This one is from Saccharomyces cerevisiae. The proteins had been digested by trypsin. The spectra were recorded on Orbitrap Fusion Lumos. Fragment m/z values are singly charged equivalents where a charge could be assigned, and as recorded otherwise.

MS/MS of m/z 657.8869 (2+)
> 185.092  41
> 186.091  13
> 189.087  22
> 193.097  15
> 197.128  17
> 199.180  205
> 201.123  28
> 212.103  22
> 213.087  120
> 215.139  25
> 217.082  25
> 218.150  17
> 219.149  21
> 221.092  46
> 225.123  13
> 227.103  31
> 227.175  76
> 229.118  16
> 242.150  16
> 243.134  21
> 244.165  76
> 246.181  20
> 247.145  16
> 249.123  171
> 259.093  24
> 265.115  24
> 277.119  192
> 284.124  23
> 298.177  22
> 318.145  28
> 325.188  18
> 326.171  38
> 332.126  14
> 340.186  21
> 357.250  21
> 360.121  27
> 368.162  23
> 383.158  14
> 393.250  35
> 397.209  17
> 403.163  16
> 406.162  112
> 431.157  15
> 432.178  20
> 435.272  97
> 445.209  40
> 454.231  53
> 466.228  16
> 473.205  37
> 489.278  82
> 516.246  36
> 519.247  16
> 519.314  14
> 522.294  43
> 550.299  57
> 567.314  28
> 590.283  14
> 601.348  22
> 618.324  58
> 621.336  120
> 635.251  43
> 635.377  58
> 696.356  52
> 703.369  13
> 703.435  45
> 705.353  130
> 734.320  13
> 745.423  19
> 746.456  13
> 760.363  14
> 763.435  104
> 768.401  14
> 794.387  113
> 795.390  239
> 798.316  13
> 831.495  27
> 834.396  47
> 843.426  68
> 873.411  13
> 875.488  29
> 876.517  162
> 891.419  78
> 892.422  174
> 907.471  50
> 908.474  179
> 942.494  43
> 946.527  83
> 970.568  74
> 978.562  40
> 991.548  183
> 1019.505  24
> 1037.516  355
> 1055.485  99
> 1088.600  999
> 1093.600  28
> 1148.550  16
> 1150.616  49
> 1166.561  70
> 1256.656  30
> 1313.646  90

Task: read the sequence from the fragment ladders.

The precursor ion (m/z 657.8869, charge 2+) has a neutral mass of 1313.759 Da.

y ions: C-terminus first, starting mass water plus a proton (19.018):
y2 246.181: +227.163 = possibly K + V
y3 393.250: +147.069 = F
y4 522.294: +129.044 = E
y5 635.377: +113.083 = L/I
y6 763.435: +128.058 = Q
y7 876.517: +113.082 = L/I
y8 991.548: +115.031 = D
y9 1088.600: +97.052 = P
What is left from the last y ion to MH+: 226.17 = a mass that would fit L/I + L/I

What the steps support is [gap 226.17]PDLQLEF[gap 227.163]; they leave the rest open. L stands for leucine or isoleucine, which have the same mass.

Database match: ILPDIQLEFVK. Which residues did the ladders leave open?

The gap of 226.17 is IL, calculated 226.168.
The gap of 227.163 is VK, calculated 227.163.
Whole peptide: calculated 1313.759 Da, measured 1313.759.

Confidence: very strong
Annotation:
- y2, 246.18
- y3, 393.25
- y4, 522.29
- y5, 635.38
- y6, 763.44
- y7, 876.52
- y8, 991.55
- y9, 1088.60
- y10^2+, 601.35
- b2, 227.18
- y6-H2O, 745.42
- a2, 199.18
- internal LPD, 326.17
- internal PDIQ, 454.23
- internal PDIQL, 567.31
- internal PDIQLE, 696.36